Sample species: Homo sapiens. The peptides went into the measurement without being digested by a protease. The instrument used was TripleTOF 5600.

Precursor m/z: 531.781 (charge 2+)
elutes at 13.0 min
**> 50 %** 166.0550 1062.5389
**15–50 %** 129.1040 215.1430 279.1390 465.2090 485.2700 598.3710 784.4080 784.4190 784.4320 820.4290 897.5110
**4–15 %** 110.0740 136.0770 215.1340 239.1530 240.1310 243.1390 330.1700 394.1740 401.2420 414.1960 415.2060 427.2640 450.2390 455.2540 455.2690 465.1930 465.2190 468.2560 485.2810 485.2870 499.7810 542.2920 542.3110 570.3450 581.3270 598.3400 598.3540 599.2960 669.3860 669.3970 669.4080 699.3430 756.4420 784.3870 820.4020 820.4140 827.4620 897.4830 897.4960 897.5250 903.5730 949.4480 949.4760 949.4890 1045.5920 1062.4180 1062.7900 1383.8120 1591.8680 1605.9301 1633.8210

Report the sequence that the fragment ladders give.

The neutral mass is 1061.547 Da for the 2+ precursor at m/z 531.781.

With water plus a proton (19.018) as the starting point, the y ladder from the C-terminus reads:
y1 166.0550: +147.0372 = M(+15.99)
y2 279.1390: +113.0840 = L/I
y3 394.1740: +115.0350 = D
y4 465.2090: +71.0350 = A
y? 820.4290: +355.2200 = a gap that this step does not resolve
y? 949.4760: +129.0470 = E
Step from the final y ion to the whole peptide (MH+): 113.08 = L/I

The b series goes from the N-terminus, and its starting value is a proton (1.007):
b? 485.2700: +484.2627 = a gap that this step does not resolve
b? 598.3540: +113.0840 = L/I
b? 669.3970: +71.0430 = A
b? 784.4190: +115.0220 = D
b? 897.5110: +113.0920 = L/I
Difference between MH+ less water and the last b ion: 147.03 = M(+15.99)

b 485.2700 plus y 820.4290 differs from the neutral mass plus two protons by 242.14 = maybe E + L/I, or K + N; order not shown

Partial sequence: LE<gap 242.14>LADLM(ox). Read L as L or I.

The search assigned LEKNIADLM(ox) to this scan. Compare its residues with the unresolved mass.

The gap of 242.14 is KN, calculated 242.138.
The peptide's calculated mass is 1061.543 Da.

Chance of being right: 0.95
Matched peaks: 166.0550 y1; 279.1390 y2; 394.1740 y3; 465.2090 y4; 820.4290 y7; 949.4760 y8; 485.2700 b4; 243.1390 b4²⁺; 598.3540 b5; 669.3970 b6; 784.4190 b7; 897.5110 b8; 330.1700 y3-CH4SO; 468.2560 b4-NH3; 581.3270 b5-NH3; 215.1430 a2; 499.7810 precursor-CH4SO²⁺